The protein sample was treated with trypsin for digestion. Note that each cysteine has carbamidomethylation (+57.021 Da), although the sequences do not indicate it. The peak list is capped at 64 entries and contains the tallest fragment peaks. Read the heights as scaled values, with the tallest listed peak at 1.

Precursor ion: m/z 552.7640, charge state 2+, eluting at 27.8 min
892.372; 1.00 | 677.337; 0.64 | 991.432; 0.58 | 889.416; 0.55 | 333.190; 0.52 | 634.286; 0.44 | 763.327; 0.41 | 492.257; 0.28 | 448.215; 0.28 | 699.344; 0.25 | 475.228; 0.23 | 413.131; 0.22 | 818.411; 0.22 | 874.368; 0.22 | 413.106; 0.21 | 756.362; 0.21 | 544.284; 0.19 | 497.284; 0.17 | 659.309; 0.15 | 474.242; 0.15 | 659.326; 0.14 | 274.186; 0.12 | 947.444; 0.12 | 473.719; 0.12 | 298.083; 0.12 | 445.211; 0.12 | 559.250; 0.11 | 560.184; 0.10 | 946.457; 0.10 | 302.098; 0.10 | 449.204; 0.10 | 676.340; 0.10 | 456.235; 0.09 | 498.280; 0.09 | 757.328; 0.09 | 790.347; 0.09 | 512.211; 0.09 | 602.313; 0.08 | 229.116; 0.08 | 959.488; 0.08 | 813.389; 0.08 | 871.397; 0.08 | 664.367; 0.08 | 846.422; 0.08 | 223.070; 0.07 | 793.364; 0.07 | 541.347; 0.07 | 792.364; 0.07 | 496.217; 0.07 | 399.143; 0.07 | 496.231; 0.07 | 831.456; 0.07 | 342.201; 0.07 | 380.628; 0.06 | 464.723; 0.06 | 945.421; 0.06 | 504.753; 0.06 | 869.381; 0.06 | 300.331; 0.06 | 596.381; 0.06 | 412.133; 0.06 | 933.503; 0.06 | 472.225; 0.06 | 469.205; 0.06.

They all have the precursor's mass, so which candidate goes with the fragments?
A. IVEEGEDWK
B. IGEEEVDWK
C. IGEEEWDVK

Option A: IVEEGEDWK. In terms of matched b and y ions, the counts are 8 for A, 5 for B and 3 for C.

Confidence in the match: high
Ions assigned: 302.098 -> int GED, 333.190 -> y2, 342.201 -> b3, 448.215 -> y3, 496.217 -> y8++, 559.250 -> y4-H2O, 634.286 -> y5, 763.327 -> y6, 874.368 -> y7-H2O, 892.372 -> y7, 991.432 -> y8